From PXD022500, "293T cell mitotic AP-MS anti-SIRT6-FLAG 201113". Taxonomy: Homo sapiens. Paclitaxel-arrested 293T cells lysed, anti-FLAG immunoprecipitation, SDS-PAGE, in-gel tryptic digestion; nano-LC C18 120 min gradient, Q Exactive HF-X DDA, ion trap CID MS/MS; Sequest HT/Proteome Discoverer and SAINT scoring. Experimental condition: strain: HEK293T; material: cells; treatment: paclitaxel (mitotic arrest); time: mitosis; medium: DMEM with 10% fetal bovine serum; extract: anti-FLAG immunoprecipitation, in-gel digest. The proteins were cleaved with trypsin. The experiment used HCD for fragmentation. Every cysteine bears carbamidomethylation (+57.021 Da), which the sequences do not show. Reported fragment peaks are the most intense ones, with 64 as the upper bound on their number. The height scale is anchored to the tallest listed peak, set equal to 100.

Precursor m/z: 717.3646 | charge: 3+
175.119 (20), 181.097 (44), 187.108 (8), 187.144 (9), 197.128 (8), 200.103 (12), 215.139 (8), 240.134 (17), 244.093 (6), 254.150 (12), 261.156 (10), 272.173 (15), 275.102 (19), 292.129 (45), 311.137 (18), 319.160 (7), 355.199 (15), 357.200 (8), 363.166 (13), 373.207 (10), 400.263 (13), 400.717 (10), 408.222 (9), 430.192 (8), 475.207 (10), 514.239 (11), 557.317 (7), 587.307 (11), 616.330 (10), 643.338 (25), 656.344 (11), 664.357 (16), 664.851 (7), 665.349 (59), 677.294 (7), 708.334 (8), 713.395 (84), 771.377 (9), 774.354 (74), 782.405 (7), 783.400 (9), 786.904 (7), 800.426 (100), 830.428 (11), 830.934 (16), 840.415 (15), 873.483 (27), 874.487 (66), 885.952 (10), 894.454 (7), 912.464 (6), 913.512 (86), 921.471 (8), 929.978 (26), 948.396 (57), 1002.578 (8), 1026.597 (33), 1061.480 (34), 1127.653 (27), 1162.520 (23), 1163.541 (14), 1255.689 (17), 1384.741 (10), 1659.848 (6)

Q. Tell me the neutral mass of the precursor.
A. (m/z − 1.00728) × 3 = 2149.072 Da.

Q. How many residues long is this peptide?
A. 19 residues in total.

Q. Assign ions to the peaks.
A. 175.119 (y1 +R), 272.173 (y2 +P), 400.263 (y3 +K), 616.330 (y5 +SE), 713.395 (y6 +P), 357.200 (y6^2+), 800.426 (y7 +S), 400.717 (y7^2+), 913.512 (y8 +L), 1026.597 (y9 +L), 1127.653 (y10 +T), 1255.689 (y11 +Q), 1384.741 (y12 +E), 786.904 (y14^2+ +ST), 1659.848 (y15 +S), 830.428 (y15^2+), 894.454 (y16^2+ +Q), 929.978 (y17^2+ +A), 292.129 (b2 +YQ), 363.166 (b3 +A), 782.405 (y7-H2O), 783.400 (y7-NH3), 885.952 (y16-NH3^2+), 921.471 (y17-NH3^2+), 275.102 (b2-NH3), 187.144 (int(TL-CO)), 197.128 (int(TL-H2O)), 200.103 (int(QA)), 215.139 (int(TL)), 355.199 (int(EKP)), 830.934 (y15^2+ iso1)

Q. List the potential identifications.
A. YQAQSSTEQTLLSPSEKPR
How sure: 99%
Next best: -